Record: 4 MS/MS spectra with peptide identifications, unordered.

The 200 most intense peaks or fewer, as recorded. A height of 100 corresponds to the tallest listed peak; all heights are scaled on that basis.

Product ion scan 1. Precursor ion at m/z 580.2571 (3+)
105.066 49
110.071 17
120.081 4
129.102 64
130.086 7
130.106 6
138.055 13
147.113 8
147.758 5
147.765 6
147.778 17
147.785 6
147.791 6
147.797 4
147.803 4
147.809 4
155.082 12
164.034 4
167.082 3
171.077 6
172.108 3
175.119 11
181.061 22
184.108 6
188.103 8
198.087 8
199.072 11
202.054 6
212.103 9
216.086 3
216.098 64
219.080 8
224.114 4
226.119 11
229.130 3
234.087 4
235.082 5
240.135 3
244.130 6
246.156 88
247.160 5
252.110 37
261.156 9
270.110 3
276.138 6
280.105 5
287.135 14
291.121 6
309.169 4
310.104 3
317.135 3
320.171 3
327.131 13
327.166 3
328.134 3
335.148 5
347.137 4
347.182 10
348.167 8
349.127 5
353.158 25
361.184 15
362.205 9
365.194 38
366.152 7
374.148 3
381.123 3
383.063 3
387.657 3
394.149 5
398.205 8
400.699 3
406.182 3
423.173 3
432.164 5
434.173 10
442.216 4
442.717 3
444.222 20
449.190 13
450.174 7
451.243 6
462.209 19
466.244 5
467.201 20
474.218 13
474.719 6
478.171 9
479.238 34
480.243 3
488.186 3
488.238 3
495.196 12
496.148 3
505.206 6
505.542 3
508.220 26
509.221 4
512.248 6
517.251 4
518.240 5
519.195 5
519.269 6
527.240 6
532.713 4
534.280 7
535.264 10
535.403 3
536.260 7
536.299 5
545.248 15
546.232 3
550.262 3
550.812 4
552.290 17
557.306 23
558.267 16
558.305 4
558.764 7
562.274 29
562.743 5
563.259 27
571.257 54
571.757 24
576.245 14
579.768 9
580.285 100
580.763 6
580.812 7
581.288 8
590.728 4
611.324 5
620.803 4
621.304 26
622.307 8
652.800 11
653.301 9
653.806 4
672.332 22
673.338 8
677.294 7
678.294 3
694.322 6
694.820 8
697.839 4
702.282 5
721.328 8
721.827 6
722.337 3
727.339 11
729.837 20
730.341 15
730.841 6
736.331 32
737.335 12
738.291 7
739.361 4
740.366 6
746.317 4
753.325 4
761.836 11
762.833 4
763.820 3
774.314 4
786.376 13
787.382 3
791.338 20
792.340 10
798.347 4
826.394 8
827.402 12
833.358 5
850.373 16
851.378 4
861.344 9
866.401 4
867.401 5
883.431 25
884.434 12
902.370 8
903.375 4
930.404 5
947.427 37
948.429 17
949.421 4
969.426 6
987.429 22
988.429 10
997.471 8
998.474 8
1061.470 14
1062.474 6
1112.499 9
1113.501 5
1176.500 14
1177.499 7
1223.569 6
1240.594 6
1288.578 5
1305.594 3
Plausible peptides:
1. SQAM[+15.9949]KDNPNDLM[+15.9949]DAR as its M+1 isotope: very high, 99%
PTMs: oxidation on M4 and oxidation on M12; Theoretical neutral mass: 1736.7458 Da; Bonds covered: 13 of 14
Peak identities: y2 (246.156) | b2 (216.098) | y8 (947.427) | y6 (736.331) | y4 (508.220) | y5 (621.304) | y8-CH4SO (883.431) | y5-CH4SO (557.306) | y6-CH4SO (672.332) | y13-CH4SO(2+) (729.837) | y4-CH4SO (444.222) | b7 (791.338) | int AM[+15.9949]KD (462.209) | y8 iso1 (948.429) | y7 (850.373) | y3 (361.184) | y13-CH4SO(2+) iso1 (730.341) | y10 (1176.500) | b3 (287.135) | y9 (1061.470) | y7-CH4SO (786.376) | int DNP (327.131) | y8(2+) (474.218) | y8-CH4SO iso1 (884.434) | y6 iso1 (737.335) | b2-NH3 (199.072) | y1 (175.119) | y11(2+) (652.800) | y13(2+) (761.836) | b7-CH4SO (727.339) | b7 iso1 (792.340) | b4 (434.173) | y10-CH4SO (1112.499) | y11(2+) iso1 (653.301) | a2 (188.103) | y9-CH4SO (997.471) | y6-CH4SO iso1 (673.338) | y9-CH4SO iso1 (998.474) | y5 iso1 (622.307) | b2-H2O (198.087) | b13-NH3(2+) (738.291) | y10 iso1 (1177.499) | b6 (677.294) | int M[+15.9949]KDN (505.206) | y9 iso1 (1062.474) | y8(2+) iso1 (474.719) | y11-CH4SO (1240.594) | y13-CH4SO(2+) iso2 (730.841) | y10-CH4SO iso1 (1113.501) | int PNDLM[+15.9949]D (702.282) | y2 iso1 (247.160) | y8-NH3 (930.404) | y4 iso1 (509.221) | y8 iso2 (949.421) | b7-NH3 (774.314) | y13-NH3(2+) (753.325) | y5-CH4SO iso1 (558.305) | int QAM[+15.9949] (347.137) | y11(2+) iso2 (653.806) | y8-CH4SO(2+) (442.216) | y7 iso1 (851.378) | y11-CH4SO(2+) (620.803) | int DNP iso1 (328.134) | b6 iso1 (678.294) | y7-CH4SO iso1 (787.382) | b3-NH3 (270.110) | y2-NH3 (229.130) | b7-NH3(2+) (387.657) | y8-CH4SO(2+) iso1 (442.717) | a4 (406.182)

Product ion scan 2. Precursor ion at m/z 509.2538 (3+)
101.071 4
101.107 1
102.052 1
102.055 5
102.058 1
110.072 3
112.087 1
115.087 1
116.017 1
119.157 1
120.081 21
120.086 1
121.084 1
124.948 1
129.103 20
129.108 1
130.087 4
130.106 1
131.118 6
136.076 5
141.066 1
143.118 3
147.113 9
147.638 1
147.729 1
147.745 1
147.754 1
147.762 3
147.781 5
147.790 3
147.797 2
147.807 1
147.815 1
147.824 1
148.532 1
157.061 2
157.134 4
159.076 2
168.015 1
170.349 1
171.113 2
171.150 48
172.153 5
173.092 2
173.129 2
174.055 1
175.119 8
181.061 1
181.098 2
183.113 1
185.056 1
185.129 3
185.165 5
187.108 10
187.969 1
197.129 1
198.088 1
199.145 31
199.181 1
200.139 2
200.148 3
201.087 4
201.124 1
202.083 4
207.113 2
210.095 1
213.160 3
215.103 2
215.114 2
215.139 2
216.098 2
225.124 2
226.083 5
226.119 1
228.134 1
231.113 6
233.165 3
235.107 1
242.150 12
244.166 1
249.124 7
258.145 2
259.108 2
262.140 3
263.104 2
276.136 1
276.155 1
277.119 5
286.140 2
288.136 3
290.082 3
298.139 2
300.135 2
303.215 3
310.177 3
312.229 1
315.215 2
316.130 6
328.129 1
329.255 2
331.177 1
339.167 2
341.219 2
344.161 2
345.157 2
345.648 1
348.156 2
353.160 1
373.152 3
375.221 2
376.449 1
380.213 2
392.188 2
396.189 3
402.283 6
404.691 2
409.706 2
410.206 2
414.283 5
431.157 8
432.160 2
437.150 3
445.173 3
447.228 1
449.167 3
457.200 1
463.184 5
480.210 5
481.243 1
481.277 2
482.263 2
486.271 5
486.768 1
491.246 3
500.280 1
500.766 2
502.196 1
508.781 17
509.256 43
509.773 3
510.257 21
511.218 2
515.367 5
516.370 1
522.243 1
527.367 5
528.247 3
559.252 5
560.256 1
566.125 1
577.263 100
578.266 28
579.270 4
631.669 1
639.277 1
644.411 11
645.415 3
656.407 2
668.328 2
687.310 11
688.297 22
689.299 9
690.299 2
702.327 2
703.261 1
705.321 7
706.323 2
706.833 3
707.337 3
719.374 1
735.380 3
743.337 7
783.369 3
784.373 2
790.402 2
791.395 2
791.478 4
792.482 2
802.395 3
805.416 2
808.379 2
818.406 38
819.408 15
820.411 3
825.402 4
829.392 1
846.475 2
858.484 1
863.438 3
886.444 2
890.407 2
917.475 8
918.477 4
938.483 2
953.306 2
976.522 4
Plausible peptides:
1. SNFEVQINFNANK as its M+1 isotope: high, 85%
PTMs: none; Theoretical neutral mass: 1523.7369 Da; Bonds covered: 5 of 12
Peak identities: b5 (577.263) | b7 (818.406) | b5 iso1 (578.266) | b6-NH3 (688.297) | immonium F (120.081) | y1-H2O (129.103) | b7 iso1 (819.408) | b6-H2O (687.310) | y1 (147.113) | b6-NH3 iso1 (689.299) | b6 (705.321) | immonium E (102.055) | b5-H2O (559.252) | y1-NH3 (130.087) | b2 (202.083) | b5 iso2 (579.270) | immonium Q (101.071) | b7 iso2 (820.411) | b6 iso1 (706.323) | a7 iso1 (791.395) | int NAN (300.135) | int VQI (341.219) | a7 (790.402) | b6-NH3 iso2 (690.299) | b5-H2O iso1 (560.256) | b2-NH3 (185.056) | immonium F iso1 (121.084) | y1-H2O iso1 (130.106) | immonium K (101.107)

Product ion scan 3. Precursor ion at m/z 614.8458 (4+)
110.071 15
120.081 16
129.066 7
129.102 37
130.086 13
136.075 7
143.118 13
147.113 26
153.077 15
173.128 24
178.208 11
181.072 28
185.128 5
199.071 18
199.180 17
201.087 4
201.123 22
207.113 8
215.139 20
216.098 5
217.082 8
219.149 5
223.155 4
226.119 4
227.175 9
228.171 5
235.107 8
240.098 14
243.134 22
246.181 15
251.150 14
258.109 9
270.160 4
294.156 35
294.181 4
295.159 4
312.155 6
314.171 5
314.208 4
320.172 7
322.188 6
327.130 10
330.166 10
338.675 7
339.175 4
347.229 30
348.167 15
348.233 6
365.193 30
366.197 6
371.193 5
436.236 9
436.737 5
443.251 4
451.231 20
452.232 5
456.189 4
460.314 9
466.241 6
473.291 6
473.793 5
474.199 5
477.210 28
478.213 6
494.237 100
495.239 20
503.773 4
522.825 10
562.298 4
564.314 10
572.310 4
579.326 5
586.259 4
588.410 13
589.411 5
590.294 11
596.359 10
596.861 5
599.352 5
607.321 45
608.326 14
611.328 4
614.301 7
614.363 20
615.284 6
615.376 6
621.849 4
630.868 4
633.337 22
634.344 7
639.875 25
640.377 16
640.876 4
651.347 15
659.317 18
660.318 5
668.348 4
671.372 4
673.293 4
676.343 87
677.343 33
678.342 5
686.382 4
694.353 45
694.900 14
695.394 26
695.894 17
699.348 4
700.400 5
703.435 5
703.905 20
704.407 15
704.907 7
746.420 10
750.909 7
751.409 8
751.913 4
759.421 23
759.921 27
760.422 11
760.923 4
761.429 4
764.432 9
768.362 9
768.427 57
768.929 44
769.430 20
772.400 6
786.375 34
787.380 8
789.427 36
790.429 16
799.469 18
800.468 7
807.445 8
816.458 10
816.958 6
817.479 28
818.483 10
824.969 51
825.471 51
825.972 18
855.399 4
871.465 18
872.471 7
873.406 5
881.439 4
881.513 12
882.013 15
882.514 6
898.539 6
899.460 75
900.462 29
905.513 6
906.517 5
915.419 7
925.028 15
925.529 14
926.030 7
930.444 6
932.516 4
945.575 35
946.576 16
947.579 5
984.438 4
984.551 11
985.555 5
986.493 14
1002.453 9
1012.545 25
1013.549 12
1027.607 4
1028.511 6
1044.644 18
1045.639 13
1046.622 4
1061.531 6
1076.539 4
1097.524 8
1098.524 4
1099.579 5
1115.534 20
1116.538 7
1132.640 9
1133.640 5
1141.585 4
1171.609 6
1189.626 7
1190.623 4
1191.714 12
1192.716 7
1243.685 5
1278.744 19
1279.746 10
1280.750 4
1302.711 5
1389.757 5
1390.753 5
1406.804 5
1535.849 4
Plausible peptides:
1. [+42.0106]-HLAEISLLEQSFVKNDKITVK as its M+2 isotope: very high, 99%
PTMs: acetylation on the N-terminus; Theoretical neutral mass: 2453.3530 Da; Bonds covered: 16 of 20
Peak identities: y13(2+) (768.427) | y14(2+) (824.969) | y14(2+) iso1 (825.471) | y13(2+) iso1 (768.929) | y1-H2O (129.102) | y8 (945.575) | y3 (347.229) | y7 (817.479) | y13-H2O(2+) iso1 (759.921) | y12-NH3(2+) (695.394) | y1 (147.113) | y11(2+) (639.875) | y13-H2O(2+) (759.421) | y13(2+) iso2 (769.430) | y12(2+) (703.905) | y11 (1278.744) | y14(2+) iso2 (825.972) | y7-H2O (799.469) | y9 (1044.644) | y12-NH3(2+) iso1 (695.894) | y8 iso1 (946.576) | immonium F (120.081) | y11(2+) iso1 (640.377) | y12(2+) iso1 (704.407) | y15(2+) iso1 (882.013) | y2 (246.181) | y16(2+) (925.028) | immonium H (110.071) | y12-H2O(2+) (694.900) | y16(2+) iso1 (925.529) | y1-NH3 (130.086) | y5 (588.410) | y9 iso1 (1045.639) | y15(2+) (881.513) | y10 (1191.714) | y13-H2O(2+) iso2 (760.422) | y7 iso1 (818.483) | y11 iso1 (1279.746) | y9(2+) (522.825) | y10(2+) (596.359) | int EIS (330.166) | y14-NH3(2+) (816.458) | y4 (460.314) | y16(2+) iso2 (926.030) | y10 iso1 (1192.716) | y12(2+) iso2 (704.907) | y7-H2O iso1 (800.468) | y3 iso1 (348.233) | y15(2+) iso2 (882.514) | y8(2+) (473.291) | int EIS-H2O (312.155) | y14-NH3(2+) iso1 (816.958) | y6 (703.435) | int LAE (314.171) | y8 iso2 (947.579) | y10(2+) iso1 (596.861) | int LEQ (371.193) | y2-H2O (228.171) | y5 iso1 (589.411) | y8(2+) iso1 (473.793) | y12 (1406.804) | y11(2+) iso2 (640.876) | y11-H2O(2+) (630.868) | y13 (1535.849) | int ISL (314.208) | y11 iso2 (1280.750) | int EISL (443.251) | y13-H2O(2+) iso3 (760.923) | y9-NH3 (1027.607)

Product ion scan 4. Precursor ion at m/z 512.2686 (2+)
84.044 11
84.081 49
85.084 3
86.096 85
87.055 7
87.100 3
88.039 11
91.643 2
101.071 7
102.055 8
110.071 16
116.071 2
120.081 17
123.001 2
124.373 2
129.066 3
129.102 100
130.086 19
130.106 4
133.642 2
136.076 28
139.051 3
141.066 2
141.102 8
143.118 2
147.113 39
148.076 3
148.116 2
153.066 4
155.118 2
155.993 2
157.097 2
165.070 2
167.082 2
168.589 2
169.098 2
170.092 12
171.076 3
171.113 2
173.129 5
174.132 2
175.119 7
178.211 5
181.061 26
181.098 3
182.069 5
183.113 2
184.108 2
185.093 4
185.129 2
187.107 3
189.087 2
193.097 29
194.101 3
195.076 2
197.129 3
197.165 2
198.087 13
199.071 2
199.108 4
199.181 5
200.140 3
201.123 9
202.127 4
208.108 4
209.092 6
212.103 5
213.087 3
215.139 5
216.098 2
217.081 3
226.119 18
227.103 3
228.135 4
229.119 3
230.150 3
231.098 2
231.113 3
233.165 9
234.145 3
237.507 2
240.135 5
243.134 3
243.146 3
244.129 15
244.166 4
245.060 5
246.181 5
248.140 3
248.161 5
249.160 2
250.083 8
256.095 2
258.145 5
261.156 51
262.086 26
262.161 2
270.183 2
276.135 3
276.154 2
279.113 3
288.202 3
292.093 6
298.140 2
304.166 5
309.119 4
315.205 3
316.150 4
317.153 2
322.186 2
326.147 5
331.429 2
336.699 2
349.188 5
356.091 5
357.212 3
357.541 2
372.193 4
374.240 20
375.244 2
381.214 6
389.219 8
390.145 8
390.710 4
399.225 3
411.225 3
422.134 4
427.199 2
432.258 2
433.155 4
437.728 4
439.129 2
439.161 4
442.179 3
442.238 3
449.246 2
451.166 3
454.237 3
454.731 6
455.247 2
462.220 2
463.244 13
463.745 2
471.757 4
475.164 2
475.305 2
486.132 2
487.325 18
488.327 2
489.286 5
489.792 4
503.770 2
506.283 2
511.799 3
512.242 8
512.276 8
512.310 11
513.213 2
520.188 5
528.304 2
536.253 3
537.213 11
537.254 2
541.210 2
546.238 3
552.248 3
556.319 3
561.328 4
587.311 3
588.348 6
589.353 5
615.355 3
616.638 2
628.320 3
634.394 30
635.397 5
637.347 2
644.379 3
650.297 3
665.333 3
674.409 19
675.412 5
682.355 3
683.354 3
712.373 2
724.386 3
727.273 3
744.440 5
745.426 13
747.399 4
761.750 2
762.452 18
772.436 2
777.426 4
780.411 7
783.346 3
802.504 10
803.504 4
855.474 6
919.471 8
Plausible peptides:
1. NM[+15.9949]QFLINK: very high, 99%
PTMs: oxidation on M2; Theoretical neutral mass: 1022.5219 Da; Bonds covered: 7 of 7
Peak identities: y1-H2O (129.102) | immonium L/I (86.096) | y2 (261.156) | immonium K-NH3 (84.081) | y1 (147.113) | y5 (634.394) | b2 (262.086) | y3 (374.240) | y1-NH3 (130.086) | y6 (762.452) | y4 (487.325) | immonium F (120.081) | y2-NH3 (244.129) | y6-NH3 (745.426) | b2-CH4SO (198.087) | b4 (537.213) | immonium Q-NH3 (84.044) | int QFL (389.219) | prec(2+) (512.276) | b3 (390.145) | a1 (87.055) | immonium Q (101.071) | y5 iso1 (635.397) | b4-NH3 (520.188) | b2-NH3 (245.060) | b3-CH4SO (326.147) | y4(2+) (244.166) | y1-H2O iso1 (130.106) | immonium L/I iso1 (87.100) | b5 (650.297) | y2-H2O (243.146) | immonium K-NH3 iso1 (85.084) | int M[+15.9949]QFL (536.253) | y3-NH3 (357.212) | y7(2+) (455.247) | y4 iso1 (488.327) | y1 iso1 (148.116) | y3 iso1 (375.244) | y2 iso1 (262.161)

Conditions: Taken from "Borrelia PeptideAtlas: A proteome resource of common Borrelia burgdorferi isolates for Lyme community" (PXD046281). Organism of origin: Borreliella burgdorferi.